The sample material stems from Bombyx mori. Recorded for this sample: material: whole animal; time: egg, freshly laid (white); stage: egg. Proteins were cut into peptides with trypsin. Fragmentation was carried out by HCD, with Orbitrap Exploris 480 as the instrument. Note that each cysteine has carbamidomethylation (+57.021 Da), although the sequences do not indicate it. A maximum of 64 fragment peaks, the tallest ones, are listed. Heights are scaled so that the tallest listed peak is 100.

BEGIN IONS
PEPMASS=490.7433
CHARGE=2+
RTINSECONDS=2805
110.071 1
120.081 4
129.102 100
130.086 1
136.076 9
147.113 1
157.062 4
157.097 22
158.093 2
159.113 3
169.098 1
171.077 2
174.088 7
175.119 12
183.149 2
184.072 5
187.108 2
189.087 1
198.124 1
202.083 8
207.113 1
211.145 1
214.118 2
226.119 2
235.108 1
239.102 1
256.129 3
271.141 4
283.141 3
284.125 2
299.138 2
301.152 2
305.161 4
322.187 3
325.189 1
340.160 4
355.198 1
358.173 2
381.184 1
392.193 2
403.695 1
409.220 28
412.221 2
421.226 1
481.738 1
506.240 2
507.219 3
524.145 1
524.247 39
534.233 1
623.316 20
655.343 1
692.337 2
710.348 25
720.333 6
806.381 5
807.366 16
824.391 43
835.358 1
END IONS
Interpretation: GVNSVDSFR (secure)
Modifications: none
Calculated mass: 979.4723 Da
Intensity explained: 87%
Observed mass: 979.472 Da
Specificity: one end was not made by the enzyme
Stretches of unproven order: G1-V2
Fragment annotation:
mz,ion
129.102,a2
824.391,y7
524.247,y4
409.220,y3
710.348,y6
157.097,b2
623.316,y5
807.366,y7-NH3
175.119,y1
202.083,internal-NS
174.088,internal-NS-CO
184.072,internal-NS-H2O
305.161,y2-NH3
271.141,b3
340.160,b4-H2O
120.081,F immonium
283.141,internal-VNS-H2O
507.219,y4-NH3
159.113,internal-SV-CO
322.187,y2
392.193,y3-NH3
692.337,y6-H2O
358.173,b4
214.118,internal-VN
187.108,internal-SV
506.240,y4-H2O
158.093,y1-NH3
301.152,internal-VNS
169.098,internal-SV-H2O
403.695,y7-H2O(2+)
235.108,internal-SF
207.113,internal-SF-CO
481.738,prec-H2O(2+)